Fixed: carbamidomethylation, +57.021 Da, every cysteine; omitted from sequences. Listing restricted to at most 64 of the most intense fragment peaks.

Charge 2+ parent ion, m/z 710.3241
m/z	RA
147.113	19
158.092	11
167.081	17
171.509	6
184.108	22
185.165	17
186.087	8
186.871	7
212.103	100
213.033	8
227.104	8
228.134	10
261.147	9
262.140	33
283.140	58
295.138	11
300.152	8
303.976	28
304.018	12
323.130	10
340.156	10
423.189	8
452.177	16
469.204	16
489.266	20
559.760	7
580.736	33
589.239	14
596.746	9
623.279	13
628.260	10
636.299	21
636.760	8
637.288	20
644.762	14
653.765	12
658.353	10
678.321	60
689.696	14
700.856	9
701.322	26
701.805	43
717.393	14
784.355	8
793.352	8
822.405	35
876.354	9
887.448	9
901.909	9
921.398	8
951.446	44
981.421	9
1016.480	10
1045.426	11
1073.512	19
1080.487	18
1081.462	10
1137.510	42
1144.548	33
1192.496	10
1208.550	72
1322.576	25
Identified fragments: y1 at 147.113, y2 at 262.140, y4 at 489.266, y5 at 636.299, y7 at 822.405, y8 at 951.446, y9 at 1080.487, y10 at 1137.510, y11 at 1208.550, b2 at 212.103, b3 at 283.140, b5 at 469.204, b8 at 784.355, b10 at 1045.426, y8-CH4SO at 887.448, y10-CH4SO at 1073.512, y11-CH4SO at 1144.548, b5-NH3 at 452.177, b10-CH4SO at 981.421, a2 at 184.108, precursor-CH4SO++ at 678.321, precursor-H2O++ at 701.322, precursor-NH3++ at 701.805, NA-CO internal at 158.092, NA internal at 186.087, NL internal at 228.134
Candidates: {"PNAGEESVM(ox)NLDK": "secure"}
Calculated mass: 1418.6348 Da
Share of listed intensity explained: 64%
Backbone bonds with an ion: 10 of 12
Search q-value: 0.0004
Source protein: Succinate dehydrogenase [ubiquinone] flavoprotein subunit, mitochondrial (SDHA, P31039)
Protein positions: 487-499
Protein's organism: Bos taurus
Measured neutral mass: 1418.634 Da

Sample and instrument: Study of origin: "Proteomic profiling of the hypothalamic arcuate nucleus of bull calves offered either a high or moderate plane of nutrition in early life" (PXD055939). Source organism: Bos taurus. Sample conditions: material: hypothalamic arcuate nucleus. The peptides result from digestion with trypsin. Precursors were fragmented using HCD; instrument: Q Exactive HF.